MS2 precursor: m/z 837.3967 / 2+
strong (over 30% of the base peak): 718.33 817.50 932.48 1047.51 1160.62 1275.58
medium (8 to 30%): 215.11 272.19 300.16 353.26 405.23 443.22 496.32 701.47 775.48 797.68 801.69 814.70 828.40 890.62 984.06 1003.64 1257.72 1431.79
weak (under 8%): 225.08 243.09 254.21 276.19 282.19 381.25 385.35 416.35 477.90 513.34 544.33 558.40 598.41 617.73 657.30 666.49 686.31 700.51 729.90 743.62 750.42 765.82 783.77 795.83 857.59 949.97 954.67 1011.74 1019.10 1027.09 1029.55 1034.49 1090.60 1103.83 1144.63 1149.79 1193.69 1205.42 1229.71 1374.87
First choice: ELGVDIDDVPTDETR
Posterior probability: 99%
Also possible: none in contention
Modified residues: none
Calculated monoisotopic mass: 1672.7792 Da
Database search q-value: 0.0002
Precursor neutral mass: 1672.779 Da
Residues the ladder does not order: E1-L2, P10-D12, T14-R15
Ion assignments: 1275.58: y11; 718.33: y6; 1047.51: y9; 932.48: y8; 817.50: y7; 1160.62: y10; 1431.79: y13; 496.32: b5-H2O; 828.40: p-H2O(2+); 405.23: y3; 215.11: a2; 272.19: a3; 300.16: b3; 381.25: b4-H2O; 243.09: b2; 225.08: b2-H2O; 276.19: y2; 282.19: b3-H2O; 1029.55: y9-H2O

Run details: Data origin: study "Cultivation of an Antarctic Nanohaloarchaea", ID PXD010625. Proteins were subjected to digestion with trypsin. Recorded on Orbitrap Fusion Lumos. Low-resolution MS/MS; allow 0.5 m/z on fragment masses.